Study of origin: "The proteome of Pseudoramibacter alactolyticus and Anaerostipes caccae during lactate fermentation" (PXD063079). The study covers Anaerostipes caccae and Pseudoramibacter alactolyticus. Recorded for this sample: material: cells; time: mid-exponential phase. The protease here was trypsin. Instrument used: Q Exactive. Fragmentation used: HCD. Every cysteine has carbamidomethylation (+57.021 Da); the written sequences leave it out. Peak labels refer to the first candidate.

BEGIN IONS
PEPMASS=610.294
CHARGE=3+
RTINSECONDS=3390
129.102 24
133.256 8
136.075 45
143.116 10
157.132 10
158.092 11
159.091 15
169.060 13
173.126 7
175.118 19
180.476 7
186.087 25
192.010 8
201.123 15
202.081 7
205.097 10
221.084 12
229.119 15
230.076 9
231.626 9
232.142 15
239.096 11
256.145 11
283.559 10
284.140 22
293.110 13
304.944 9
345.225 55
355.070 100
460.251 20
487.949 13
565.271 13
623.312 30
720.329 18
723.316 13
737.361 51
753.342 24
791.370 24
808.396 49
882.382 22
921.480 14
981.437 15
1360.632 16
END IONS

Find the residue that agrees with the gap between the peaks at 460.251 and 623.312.
The peaks are 163.061 apart, matching tyrosine (Y) with residue mass 163.063.

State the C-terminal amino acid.
R = arginine.

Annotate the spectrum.
175.12,y(1)+
232.14,y(2)+
345.23,y(3)+
460.25,y(4)+
623.31,y(5)+
737.36,y(6)+
808.40,y(7)+
921.48,y(8)+
1360.63,y(11)+
186.09,b(2)+
720.33,y(6)-NH3+
791.37,y(7)-NH3+
169.06,b(2)-NH3+
158.09,a(2)+
201.12,DI-CO internal
229.12,DI internal
256.15,PW-CO internal
284.14,PW internal
723.32,PWFYE internal
136.08,imm Y
159.09,imm W

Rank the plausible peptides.
ANPWFYEIANYDIGR (high, 99%)

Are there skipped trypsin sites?
None present.